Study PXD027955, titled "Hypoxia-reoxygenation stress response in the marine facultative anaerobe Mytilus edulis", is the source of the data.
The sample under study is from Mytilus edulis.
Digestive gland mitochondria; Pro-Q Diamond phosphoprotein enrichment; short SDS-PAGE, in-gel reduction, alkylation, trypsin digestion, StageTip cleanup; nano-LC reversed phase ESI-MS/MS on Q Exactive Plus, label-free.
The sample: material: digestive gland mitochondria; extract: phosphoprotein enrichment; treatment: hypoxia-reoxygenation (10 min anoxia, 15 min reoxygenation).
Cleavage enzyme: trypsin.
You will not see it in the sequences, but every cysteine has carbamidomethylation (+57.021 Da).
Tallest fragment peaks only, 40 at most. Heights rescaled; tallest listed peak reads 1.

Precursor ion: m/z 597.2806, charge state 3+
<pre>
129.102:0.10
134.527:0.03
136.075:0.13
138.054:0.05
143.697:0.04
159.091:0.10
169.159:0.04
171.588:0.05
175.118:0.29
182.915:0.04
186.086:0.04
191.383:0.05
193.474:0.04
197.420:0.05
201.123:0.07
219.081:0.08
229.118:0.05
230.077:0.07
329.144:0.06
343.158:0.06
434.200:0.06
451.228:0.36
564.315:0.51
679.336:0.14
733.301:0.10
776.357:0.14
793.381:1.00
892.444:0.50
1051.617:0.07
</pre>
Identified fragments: 175.118 (y1), 451.228 (y3), 564.315 (y4), 679.336 (y5), 793.381 (y6), 892.444 (y7), 219.081 (b2), 434.200 (y3-NH3), 776.357 (y6-NH3), 733.301 (b7-H2O), 201.123 (int SI), 229.118 (int DI), 230.077 (int ND), 329.144 (int VND), 343.158 (int NDI)
Shortlist:
1. AM(+15.99)SIMNSFVNDIFER (prob. 0.85)
2. AMSIM(+15.99)NSFVNDIFER (prob. 0.15)
The site of the modification is ambiguous.
Elemental formula: C77H120N20O25S2
Monoisotopic mass: 1788.8175 Da
Bond coverage: 7 of 14
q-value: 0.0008
Residues whose order the peaks leave open: A1-M2, S3-F8, F13-E14